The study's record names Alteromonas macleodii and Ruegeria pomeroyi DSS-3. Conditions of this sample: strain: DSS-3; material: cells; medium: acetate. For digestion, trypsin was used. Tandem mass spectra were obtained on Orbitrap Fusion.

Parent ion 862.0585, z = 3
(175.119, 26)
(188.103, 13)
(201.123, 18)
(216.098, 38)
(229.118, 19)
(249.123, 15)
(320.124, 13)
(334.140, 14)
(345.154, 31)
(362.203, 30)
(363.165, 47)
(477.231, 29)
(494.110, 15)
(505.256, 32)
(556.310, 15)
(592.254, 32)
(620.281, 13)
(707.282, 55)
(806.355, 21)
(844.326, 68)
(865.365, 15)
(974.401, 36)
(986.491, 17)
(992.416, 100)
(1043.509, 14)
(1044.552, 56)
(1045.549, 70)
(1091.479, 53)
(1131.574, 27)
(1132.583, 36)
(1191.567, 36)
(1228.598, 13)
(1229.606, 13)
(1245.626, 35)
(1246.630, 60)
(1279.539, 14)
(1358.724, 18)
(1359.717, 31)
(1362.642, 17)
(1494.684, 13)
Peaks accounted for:
| m/z | ion |
|---|---|
| 362.203 | y3 |
| 477.231 | y4 |
| 592.254 | y5 |
| 707.282 | y6 |
| 806.355 | y7 |
| 992.416 | y9 |
| 1091.479 | y10 |
| 1279.539 | y12 |
| 556.310 | b5 |
| 986.491 | b9 |
| 1043.509 | b10 |
| 1362.642 | b13 |
| 974.401 | y9-18 |
| 320.124 | GFD internal |
| 334.140 | FEG internal |
Peptide candidates:
- VKVNDGPFEGFDGMVEGVDDDSQK | 0.99
Chemical formula: C110H166N28O42S; Precursor mass error: +3.9 ppm; Share of listed intensity explained: 38%; Backbone bonds with an ion: 12 of 23; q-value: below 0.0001; Residues whose order the peaks leave open: V1-D5, G6-E9, F11-D12, E16-G17, S22-K24